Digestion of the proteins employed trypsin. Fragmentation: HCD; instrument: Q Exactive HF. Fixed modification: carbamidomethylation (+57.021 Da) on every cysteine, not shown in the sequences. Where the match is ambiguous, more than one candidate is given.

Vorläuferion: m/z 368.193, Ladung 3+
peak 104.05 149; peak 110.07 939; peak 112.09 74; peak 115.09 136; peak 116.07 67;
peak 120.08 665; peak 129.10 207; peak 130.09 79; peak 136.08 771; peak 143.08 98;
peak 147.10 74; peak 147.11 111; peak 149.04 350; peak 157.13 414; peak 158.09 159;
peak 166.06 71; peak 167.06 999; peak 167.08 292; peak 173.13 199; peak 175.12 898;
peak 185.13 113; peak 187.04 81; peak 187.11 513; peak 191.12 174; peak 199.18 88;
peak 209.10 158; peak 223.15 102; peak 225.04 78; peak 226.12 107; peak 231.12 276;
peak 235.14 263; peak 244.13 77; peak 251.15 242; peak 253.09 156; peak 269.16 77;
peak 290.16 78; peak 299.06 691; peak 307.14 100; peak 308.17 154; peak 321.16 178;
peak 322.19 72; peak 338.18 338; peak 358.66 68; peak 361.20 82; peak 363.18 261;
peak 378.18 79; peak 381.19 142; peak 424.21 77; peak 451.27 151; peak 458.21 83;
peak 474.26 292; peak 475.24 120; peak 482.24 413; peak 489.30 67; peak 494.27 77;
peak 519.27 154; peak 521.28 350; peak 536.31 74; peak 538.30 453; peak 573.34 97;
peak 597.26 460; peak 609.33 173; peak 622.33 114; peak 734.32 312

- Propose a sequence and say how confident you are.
  LAAIHDSGYR 99%

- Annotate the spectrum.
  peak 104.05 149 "?"; peak 110.07 939 "H immonium"; peak 112.09 74 "R-NH3 immonium"; peak 115.09 136 "?"; peak 116.07 67 "?";
peak 120.08 665 "?"; peak 129.10 207 "?"; peak 130.09 79 "?"; peak 136.08 771 "Y immonium"; peak 143.08 98 "?";
peak 147.10 74 "?"; peak 147.11 111 "?"; peak 149.04 350 "?"; peak 157.13 414 "a2"; peak 158.09 159 "y1-NH3";
peak 166.06 71 "?"; peak 167.06 999 "?"; peak 167.08 292 "?"; peak 173.13 199 "?"; peak 175.12 898 "y1";
peak 185.13 113 "b2"; peak 187.04 81 "?"; peak 187.11 513 "?"; peak 191.12 174 "?"; peak 199.18 88 "?";
peak 209.10 158 "?"; peak 223.15 102 "?"; peak 225.04 78 "?"; peak 226.12 107 "?"; peak 231.12 276 "?";
peak 235.14 263 "?"; peak 244.13 77 "?"; peak 251.15 242 "?"; peak 253.09 156 "?"; peak 269.16 77 "?";
peak 290.16 78 "?"; peak 299.06 691 "?"; peak 307.14 100 "?"; peak 308.17 154 "?"; peak 321.16 178 "y2-NH3";
peak 322.19 72 "internal AIH"; peak 338.18 338 "y2"; peak 358.66 68 "y6-H2O^2+"; peak 361.20 82 "?"; peak 363.18 261 "?";
peak 378.18 79 "y3-NH3"; peak 381.19 142 "?"; peak 424.21 77 "y7^2+"; peak 451.27 151 "?"; peak 458.21 83 "?";
peak 474.26 292 "?"; peak 475.24 120 "?"; peak 482.24 413 "y4"; peak 489.30 67 "?"; peak 494.27 77 "?";
peak 519.27 154 "?"; peak 521.28 350 "?"; peak 536.31 74 "?"; peak 538.30 453 "?"; peak 573.34 97 "?";
peak 597.26 460 "y5"; peak 609.33 173 "?"; peak 622.33 114 "?"; peak 734.32 312 "y6"
Looks chimeric with: DKHLASLYR, charge 3, m/z 368.21; its peaks: b2 244.13, b3 381.19, y3 451.27, b4 494.27, y4 538.30, y5 609.33